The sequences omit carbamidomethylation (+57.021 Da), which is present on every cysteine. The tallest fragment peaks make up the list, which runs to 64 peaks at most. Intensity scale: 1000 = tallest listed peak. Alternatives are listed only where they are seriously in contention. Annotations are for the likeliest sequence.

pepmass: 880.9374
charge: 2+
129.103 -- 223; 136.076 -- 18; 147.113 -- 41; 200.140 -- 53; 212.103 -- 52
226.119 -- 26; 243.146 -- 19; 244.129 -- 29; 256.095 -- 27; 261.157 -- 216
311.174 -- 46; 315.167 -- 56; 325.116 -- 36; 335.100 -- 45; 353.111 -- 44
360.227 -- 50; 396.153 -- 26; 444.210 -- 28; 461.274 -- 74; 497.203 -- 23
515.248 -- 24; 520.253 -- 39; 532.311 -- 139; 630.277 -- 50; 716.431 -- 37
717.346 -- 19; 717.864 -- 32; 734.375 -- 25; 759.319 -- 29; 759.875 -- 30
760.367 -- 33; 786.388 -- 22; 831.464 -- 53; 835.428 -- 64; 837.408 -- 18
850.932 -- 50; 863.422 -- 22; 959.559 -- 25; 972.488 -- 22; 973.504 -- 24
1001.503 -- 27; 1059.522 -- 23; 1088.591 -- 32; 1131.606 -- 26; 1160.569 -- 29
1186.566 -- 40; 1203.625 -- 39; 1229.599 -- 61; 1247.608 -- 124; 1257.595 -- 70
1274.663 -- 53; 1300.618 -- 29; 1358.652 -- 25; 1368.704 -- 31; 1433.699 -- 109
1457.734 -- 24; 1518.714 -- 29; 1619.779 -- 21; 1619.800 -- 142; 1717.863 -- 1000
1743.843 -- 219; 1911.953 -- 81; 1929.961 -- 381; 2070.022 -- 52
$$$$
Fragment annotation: y1 = 147.113 | y2 = 261.157 | y3 = 360.227 | y4 = 461.274 | y5 = 532.311 | y7 = 716.431 | y8 = 831.464 | y10 = 1131.606 | b2 = 200.140 | b3 = 315.167 | b4 = 444.210 | b5 = 515.248 | b6 = 630.277 | b7 = 759.319 | b12 = 1300.618 | y1-H2O = 129.103 | y2-H2O = 243.146 | y2-NH3 = 244.129
Peptide: AKDEADEK[+43.0058]DAIATVNK
Reliability: 0.85
Molecular formula: C72H121N21O30
Precursor mass error: +0.8 ppm
Matched intensity: 26%
Cleavages seen: 13 of 15
Order not shown by the fragments: A1-K2, A10-I11

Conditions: Material from Enterobacter cloacae was analysed. The sample: strain: ATCC 23355; material: cell lysate; extract: streptavidin enrichment of click-labelled proteins. The sample was digested using trypsin. Data were collected on Q Exactive Plus. Peaks come from MaxQuant's processed lists, in which most multiply charged fragments are given as 1+.